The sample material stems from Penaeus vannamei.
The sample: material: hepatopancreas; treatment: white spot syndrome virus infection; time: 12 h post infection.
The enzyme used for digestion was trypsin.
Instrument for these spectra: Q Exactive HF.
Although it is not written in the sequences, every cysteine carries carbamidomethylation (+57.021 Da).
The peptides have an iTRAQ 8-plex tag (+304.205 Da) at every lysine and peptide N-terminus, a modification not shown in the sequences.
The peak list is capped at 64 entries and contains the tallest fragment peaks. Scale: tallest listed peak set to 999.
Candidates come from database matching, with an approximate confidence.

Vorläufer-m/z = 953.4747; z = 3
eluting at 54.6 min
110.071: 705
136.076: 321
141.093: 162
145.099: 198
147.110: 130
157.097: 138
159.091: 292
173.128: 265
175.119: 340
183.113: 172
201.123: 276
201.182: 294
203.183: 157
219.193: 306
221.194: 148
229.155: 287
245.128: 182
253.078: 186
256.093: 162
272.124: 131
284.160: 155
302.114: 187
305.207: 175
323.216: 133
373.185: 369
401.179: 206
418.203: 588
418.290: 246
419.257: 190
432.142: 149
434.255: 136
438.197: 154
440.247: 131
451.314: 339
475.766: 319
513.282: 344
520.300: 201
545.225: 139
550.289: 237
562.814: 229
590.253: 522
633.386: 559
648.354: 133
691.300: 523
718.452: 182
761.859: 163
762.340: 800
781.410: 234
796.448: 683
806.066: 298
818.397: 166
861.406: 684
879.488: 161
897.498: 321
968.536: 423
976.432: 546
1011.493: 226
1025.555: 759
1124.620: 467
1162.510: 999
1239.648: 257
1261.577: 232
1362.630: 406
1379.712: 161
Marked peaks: {"imm. H": 110.071, "y2": 229.155, "b1": 434.255, "b3": 648.354, "b10^2": 761.859, "b11^2": 818.397, "b15^2": 1011.493}
Call: EVDFFEEHANLVTADHVPFQPL, 30%; anything else, 70%
Neutral mass: 2857.402 Da